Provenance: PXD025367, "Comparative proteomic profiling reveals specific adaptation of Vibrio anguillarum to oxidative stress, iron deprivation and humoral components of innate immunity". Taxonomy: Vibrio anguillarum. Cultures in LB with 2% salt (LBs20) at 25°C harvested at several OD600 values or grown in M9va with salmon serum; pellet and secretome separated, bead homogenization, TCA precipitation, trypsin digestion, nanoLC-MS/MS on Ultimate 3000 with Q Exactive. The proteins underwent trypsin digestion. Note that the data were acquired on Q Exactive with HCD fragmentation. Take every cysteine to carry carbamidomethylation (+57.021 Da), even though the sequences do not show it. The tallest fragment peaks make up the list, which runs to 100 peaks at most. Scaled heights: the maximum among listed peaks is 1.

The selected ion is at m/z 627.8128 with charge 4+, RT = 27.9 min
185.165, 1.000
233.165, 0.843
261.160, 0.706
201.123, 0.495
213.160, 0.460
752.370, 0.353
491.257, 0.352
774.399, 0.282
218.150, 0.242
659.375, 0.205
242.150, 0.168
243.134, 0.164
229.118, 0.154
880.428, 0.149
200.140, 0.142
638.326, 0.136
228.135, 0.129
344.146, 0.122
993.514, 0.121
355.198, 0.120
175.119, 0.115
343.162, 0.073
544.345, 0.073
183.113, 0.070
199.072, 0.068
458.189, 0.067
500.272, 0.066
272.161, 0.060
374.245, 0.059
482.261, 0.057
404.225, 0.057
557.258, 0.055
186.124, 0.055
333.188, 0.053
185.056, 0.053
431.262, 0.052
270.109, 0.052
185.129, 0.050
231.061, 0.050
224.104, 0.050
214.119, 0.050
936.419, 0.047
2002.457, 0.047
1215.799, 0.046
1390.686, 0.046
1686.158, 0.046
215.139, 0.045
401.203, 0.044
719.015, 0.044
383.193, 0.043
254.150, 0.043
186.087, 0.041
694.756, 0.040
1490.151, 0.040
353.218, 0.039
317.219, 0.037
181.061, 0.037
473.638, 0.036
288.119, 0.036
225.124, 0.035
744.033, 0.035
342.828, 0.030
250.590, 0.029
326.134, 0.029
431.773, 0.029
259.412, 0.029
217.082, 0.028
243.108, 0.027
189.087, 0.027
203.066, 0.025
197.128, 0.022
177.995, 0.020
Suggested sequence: VLESAIANAEHNEGADIDDLNVAK (confidence 90%)
Calculated mass: 2507.2140 Da; Precursor mass error: +3.2 ppm; Cleavages seen: 8 of 23; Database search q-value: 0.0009; Protein match: Large ribosomal subunit protein uL22 (rplV, A0A191W6J7); Observed mass: 2507.222 Da; Residues the ladder does not order: V1-L2, E3-A5, I6-I17, A23-K24
Fragment annotation:
y2 +AK	218.150
y3 +V	317.219
y4 +N	431.262
y5 +L	544.345
y6 +D	659.375
y7 +D	774.399
b2 +VL	213.160
b5 +ESA	500.272
y2-H2O	200.140
y2-NH3	201.123
b5-H2O	482.261
a2	185.165
int SAI-H2O	254.150
int ESA-H2O	270.109
int SAI	272.161
int ESA	288.119
int DLN	343.162
int DID	344.146
int LESA	401.203
int DDLN	458.189
Probably co-isolated: LFLQNFSASAR/2 at m/z 627.34, with y1 175.119, b2 261.160, y3 333.188, b3 374.245, y4 404.225, y5 491.257, y6 638.326, y7 752.370, y8 880.428, y9 993.514